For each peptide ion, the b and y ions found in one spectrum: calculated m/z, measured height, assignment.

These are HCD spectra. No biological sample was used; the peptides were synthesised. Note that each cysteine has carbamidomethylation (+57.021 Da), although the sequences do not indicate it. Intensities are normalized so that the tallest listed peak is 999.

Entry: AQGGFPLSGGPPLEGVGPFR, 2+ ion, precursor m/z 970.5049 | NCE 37
175.12 (160) [y1] 200.10 (240) [b2] 257.12 (60) [b3] 314.15 (100) [b4]
322.19 (20) [y2] 419.24 (90) [y3] 461.21 (30) [b5] 476.26 (330) [y4]
534.80 (200) [y10++] 575.33 (60) [y5] 632.35 (629) [y6] 740.40 (50) [y15++]
761.39 (150) [y7] 874.48 (60) [y8] 971.53 (310) [y9] 1068.58 (539) [y10]
1125.61 (330) [y11] 1182.63 (559) [y12] 1269.66 (849) [y13] 1382.74 (210) [y14]
1479.80 (999) [y15] 1626.86 (20) [y16] 1740.91 (40) [y18]

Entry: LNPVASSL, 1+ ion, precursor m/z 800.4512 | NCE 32
219.13 (140) [y2] 228.13 (999) [b2] 306.17 (30) [y3] 325.19 (330) [b3]
377.20 (60) [y4] 476.27 (40) [y5] 495.29 (120) [b5] 573.32 (500) [y6]
582.32 (40) [b6]

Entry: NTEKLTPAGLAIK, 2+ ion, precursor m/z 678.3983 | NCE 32
147.11 (330) [y1] 216.10 (519) [b2] 260.20 (290) [y2] 331.23 (220) [y3]
335.22 (10) [y7++] 345.14 (150) [b3] 444.32 (40) [y4] 456.74 (100) [b9++]
473.24 (70) [b4] 501.34 (120) [y5] 506.33 (150) [y10++] 513.28 (110) [b10++]
548.80 (40) [b11++] 570.85 (60) [y11++] 572.38 (50) [y6] 586.32 (280) [b5]
621.38 (100) [y12++] 669.43 (999) [y7] 687.37 (220) [b6] 770.48 (799) [y8]
855.46 (20) [b8] 883.56 (779) [y9] 912.48 (280) [b9] 1011.66 (400) [y10]
1025.56 (70) [b10] 1096.60 (210) [b11] 1140.70 (160) [y11] 1209.68 (40) [b12]

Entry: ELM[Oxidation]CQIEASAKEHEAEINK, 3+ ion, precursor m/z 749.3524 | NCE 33
147.11 (283) [y1] 243.13 (245) [b2] 261.16 (622) [y2] 374.24 (245) [y3]
390.17 (170) [b3] 420.71 (38) [y7++] 503.28 (132) [y4] 574.32 (245) [y5]
584.80 (113) [y10++] 628.32 (264) [y11++] 663.84 (565) [y12++] 678.26 (57) [b5]
703.36 (207) [y6] 728.36 (942) [y13++] 784.90 (999) [y14++] 840.42 (829) [y7]
848.93 (320) [y15++] 872.39 (57) [b15++] 928.94 (848) [y16++] 969.46 (245) [y8]
1002.46 (339) [y17++] 1097.56 (151) [y9] 1168.60 (57) [y10] 1255.63 (170) [y11]
1326.66 (151) [y12] 1455.71 (113) [y13]

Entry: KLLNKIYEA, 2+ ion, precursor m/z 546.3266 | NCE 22
219.10 (110) [y2] 242.19 (220) [b2] 355.27 (110) [b3] 382.16 (160) [y3]
437.28 (70) [b7++] 469.31 (60) [b4] 501.80 (999) [b8++] 597.41 (60) [b5]
623.34 (60) [y5] 710.49 (230) [b6] 737.38 (160) [y6] 850.47 (599) [y7]
873.56 (370) [b7] 963.55 (649) [y8]

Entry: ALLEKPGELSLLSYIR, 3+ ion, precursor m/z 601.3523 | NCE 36
175.12 (210) [y1] 185.13 (410) [b2] 288.20 (60) [y2] 298.21 (80) [b3]
427.26 (70) [b4] 451.27 (200) [y3] 538.30 (999) [y4] 555.35 (40) [b5]
624.35 (120) [y11++] 651.38 (939) [y5] 688.40 (220) [y12++] 764.47 (310) [y6]
809.46 (50) [y14++] 838.47 (120) [b8] 851.50 (490) [y7] 951.55 (60) [b9]
964.58 (130) [y8] 1038.58 (90) [b10] 1093.63 (50) [y9] 1150.65 (130) [y10]
1151.67 (90) [b11] 1247.70 (799) [y11]

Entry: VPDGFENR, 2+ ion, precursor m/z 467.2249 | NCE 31
175.12 (40) [y1] 197.13 (40) [b2] 289.16 (120) [y2] 312.16 (10) [b3]
417.69 (999) [y7++] 418.20 (350) [y3] 565.27 (50) [y4] 622.29 (539) [y5]
737.32 (729) [y6] 834.37 (280) [y7]